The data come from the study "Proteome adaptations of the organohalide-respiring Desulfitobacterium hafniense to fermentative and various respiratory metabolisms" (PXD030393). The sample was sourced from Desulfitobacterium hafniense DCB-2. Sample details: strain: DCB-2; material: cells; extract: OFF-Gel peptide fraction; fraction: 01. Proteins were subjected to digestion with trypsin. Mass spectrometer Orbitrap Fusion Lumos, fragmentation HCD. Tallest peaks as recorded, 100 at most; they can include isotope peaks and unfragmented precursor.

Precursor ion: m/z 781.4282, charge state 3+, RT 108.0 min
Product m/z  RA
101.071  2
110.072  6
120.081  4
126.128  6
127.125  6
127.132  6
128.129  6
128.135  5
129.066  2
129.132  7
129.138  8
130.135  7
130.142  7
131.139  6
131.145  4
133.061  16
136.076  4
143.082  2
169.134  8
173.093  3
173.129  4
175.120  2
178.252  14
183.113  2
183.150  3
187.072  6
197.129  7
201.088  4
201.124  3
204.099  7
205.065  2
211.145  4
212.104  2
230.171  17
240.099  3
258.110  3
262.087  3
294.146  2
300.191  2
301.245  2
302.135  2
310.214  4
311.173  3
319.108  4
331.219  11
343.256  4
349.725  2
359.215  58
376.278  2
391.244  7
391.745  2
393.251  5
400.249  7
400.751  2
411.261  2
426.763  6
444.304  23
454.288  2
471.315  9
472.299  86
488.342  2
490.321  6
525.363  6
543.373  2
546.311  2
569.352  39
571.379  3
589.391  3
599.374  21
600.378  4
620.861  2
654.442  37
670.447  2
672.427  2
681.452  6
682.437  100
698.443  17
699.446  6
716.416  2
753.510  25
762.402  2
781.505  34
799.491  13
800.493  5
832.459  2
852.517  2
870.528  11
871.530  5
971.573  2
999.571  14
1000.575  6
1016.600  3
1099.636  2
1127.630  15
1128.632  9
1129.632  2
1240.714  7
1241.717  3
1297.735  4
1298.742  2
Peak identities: 133.061 [y1 +N]; 204.099 [y2 +A]; 343.256 [b1 +(+229.16)-L]; 471.315 [b2 +Q]; 599.374 [b3 +Q]; 698.443 [b4 +V]; 799.491 [b5 +T]; 870.528 [b6 +A]; 999.571 [b7 +E]; 1127.630 [b8 +Q]; 1240.714 [b9 +L]; 1297.735 [b10 +G]; 187.072 [y2-NH3]; 258.110 [y3-NH3]; 454.288 [b2-NH3]; 852.517 [b6-H2O]; 571.379 [a3]; 670.447 [a4]; 971.573 [a7]; 1099.636 [a8]; 302.135 [TAE internal]; 310.214 [PVL internal]; 311.173 [NPV internal]; 319.108 [GM(+15.99)N internal]; 411.261 [PVLT internal]; 101.071 [immonium Q]; 230.171 [tag ion]; 126.128 [reporter ion]; 127.125 [reporter ion]; 127.132 [reporter ion]; 128.129 [reporter ion]; 128.135 [reporter ion]; 129.132 [reporter ion]; 129.138 [reporter ion]; 130.135 [reporter ion]; 130.142 [reporter ion]; 131.139 [reporter ion]; 131.145 [reporter ion]; 600.378 [b3 13C]; 699.446 [b4 13C]; 800.493 [b5 13C]; 871.530 [b6 13C]; 1000.575 [b7 13C]; 1128.632 [b8 13C]; 1129.632 [b8 13C2]; 1241.717 [b9 13C]; 1298.742 [b10 13C]
Call: (+229.16)-LQQVTAEQLGM(+15.99)NPVLTVAAN
Match probability: 98%
Modifications: a TMT 6/10/11-plex tag on the N-terminus and oxidation on M11 | Molecular formula: C98[13C]4H173N26[15N]O33S | Monoisotopic mass: 2341.2514 Da | Precursor error: +4.8 ppm | Intensity explained: 34% | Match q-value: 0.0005 | Protein match: L-lactate permease (Dhaf_3406, B8FPJ2) | Location: 464-483 | Peptide ends: one end was not made by the enzyme